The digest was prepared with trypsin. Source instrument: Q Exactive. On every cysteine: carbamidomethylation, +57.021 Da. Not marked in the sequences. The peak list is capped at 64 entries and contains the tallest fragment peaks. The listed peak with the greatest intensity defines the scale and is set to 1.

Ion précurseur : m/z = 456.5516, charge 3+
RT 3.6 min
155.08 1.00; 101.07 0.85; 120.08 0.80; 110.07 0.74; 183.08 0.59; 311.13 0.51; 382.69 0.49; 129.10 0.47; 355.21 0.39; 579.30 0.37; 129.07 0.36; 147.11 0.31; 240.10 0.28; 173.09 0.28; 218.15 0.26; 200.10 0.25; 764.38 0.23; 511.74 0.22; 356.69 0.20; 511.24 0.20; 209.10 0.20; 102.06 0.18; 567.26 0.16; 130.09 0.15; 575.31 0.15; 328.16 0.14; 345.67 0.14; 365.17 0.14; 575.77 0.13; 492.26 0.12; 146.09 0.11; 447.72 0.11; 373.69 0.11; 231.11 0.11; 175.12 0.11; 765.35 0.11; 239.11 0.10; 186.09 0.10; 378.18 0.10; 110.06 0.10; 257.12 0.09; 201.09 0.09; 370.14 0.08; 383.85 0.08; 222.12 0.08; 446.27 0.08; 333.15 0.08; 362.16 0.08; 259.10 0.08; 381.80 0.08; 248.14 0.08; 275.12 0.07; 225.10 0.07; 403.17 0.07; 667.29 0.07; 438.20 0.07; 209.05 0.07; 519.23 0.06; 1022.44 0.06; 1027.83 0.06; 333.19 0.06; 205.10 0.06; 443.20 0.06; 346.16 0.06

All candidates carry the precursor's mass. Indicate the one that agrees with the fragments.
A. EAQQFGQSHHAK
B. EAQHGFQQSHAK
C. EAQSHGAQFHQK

(A)

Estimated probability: 0.99
Matched peaks: 147.11 = y_1+; 218.15 = y_2+; 355.21 = y_3+; 492.26 = y_4+; 579.30 = y_5+; 764.38 = y_7+; 382.69 = y_7++; 201.09 = b_2+; 129.10 = y_1-H2O+; 130.09 = y_1-NH3+; 345.67 = y_6-NH3++; 373.69 = y_7-H2O++; 511.24 = y_9-H2O++; 511.74 = y_9-NH3++; 183.08 = b_2-H2O+; 311.13 = b_3-H2O+; 102.06 = a_1+; 173.09 = a_2+; 186.09 = int. GQ; 200.10 = int. AQ; 205.10 = int. FG; 209.10 = int. HA; 225.10 = int. SH; 257.12 = int. QQ; 275.12 = int. HH; 328.16 = int. AQQ; 333.15 = int. QFG; 362.16 = int. SHH; 101.07 = Imm-Q; 110.07 = Imm-H; 120.08 = Imm-F